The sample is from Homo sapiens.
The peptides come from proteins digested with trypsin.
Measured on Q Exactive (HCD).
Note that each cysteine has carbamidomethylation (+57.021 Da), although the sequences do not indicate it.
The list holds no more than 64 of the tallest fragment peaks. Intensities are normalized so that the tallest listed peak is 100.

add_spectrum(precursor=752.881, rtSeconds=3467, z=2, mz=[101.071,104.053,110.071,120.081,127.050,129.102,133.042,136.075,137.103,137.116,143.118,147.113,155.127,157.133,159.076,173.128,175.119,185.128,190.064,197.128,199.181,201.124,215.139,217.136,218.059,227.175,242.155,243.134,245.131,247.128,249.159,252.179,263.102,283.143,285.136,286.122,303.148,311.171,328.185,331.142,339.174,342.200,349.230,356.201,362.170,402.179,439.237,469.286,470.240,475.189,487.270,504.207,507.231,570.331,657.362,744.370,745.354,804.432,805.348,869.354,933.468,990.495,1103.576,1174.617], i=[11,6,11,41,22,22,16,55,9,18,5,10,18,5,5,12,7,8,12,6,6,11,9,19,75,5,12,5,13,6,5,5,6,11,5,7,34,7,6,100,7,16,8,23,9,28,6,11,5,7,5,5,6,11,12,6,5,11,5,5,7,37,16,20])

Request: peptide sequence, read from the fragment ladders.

The precursor's neutral mass is 1503.747 Da, given m/z 752.881 and charge 2+.

y ladder, starting at 19.018 for water plus a proton, read from the C-terminus:
y1 155.127: +136.109 = K(+8.01)
y2 242.155: +87.028 = S
y3 356.201: +114.046 = N
y4 469.286: +113.085 = L/I
y5 570.331: +101.045 = T
y6 657.362: +87.031 = S
y7 804.432: +147.070 = F
y8 933.468: +129.036 = E
y9 990.495: +57.027 = G
y10 1103.576: +113.081 = L/I
y11 1174.617: +71.041 = A
The last y ion falls 330.14 short of MH+, which corresponds to a gap of unknown composition

b-ion ladder, read starting at the N-terminus, from a single proton (1.007):
b2 218.059: +217.052 = a gap (could be C(+57.02) + G, in either order)
b3 331.142: +113.083 = L/I
b4 402.179: +71.037 = A

Putting the steps together: (217.052 Da)LALGEFSTLNSK[+8.0142]. This is not a full sequence. Leu and Ile weigh the same, so both are written L.

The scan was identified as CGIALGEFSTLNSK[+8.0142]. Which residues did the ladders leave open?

217.052 = C[+57.0215]G (calculated 217.052)
Total: 1503.748 Da calculated, 1503.747 Da from the precursor.

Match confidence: 0.99
Ions assigned: 155.127 -> y1, 242.155 -> y2, 356.201 -> y3, 469.286 -> y4, 570.331 -> y5, 657.362 -> y6, 804.432 -> y7, 933.468 -> y8, 990.495 -> y9, 1103.576 -> y10, 1174.617 -> y11, 218.059 -> b2, 331.142 -> b3, 402.179 -> b4, 137.116 -> y1-H2O, 339.174 -> y3-NH3, 133.042 -> a1, 190.064 -> a2, 303.148 -> a3, 744.370 -> prec-NH3^2, 157.133 -> int(IA-CO), 185.128 -> int(IA), 197.128 -> int(TL-H2O), 215.139 -> int(TL), 120.081 -> F immonium